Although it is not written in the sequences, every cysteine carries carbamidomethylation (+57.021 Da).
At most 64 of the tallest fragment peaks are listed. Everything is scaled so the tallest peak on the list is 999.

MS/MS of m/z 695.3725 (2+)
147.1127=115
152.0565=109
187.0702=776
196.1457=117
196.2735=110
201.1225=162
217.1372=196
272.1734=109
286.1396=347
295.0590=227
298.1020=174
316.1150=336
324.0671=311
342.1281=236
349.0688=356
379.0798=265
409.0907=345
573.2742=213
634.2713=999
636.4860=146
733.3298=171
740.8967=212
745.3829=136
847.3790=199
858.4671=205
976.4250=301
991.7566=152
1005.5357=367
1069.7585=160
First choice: GEVVFLENQLNK
Estimated confidence: 99%
Competing matches: none close
Mods: none
Calculated monoisotopic mass: 1388.7300 Da
Precursor mass error: +0.3 ppm
Share of listed intensity explained: 26%
Bond coverage: 6 of 11
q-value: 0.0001
Protein match: Dynactin subunit 1 (dnc-1, E2JKZ0)
Measured neutral mass: 1388.730 Da
Stretches of unproven order: G1-E2, E7-N11
Peaks accounted for: y1 at 147.1127, b2 at 187.0702, b3 at 286.1396, y6 at 745.3829, y7 at 858.4671, y8 at 1005.5357

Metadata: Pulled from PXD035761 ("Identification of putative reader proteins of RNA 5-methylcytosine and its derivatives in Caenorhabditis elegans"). The sample derives from Caenorhabditis elegans. Conditions of this sample: material: whole worm lysate, RNA bait pulldown; time: gravid adult; medium: NGM plates with E. coli HB101. Digestion of the proteins employed trypsin. MS instrument: Q Exactive. Fragments with a clear isotope pattern were recalculated as singly charged ions.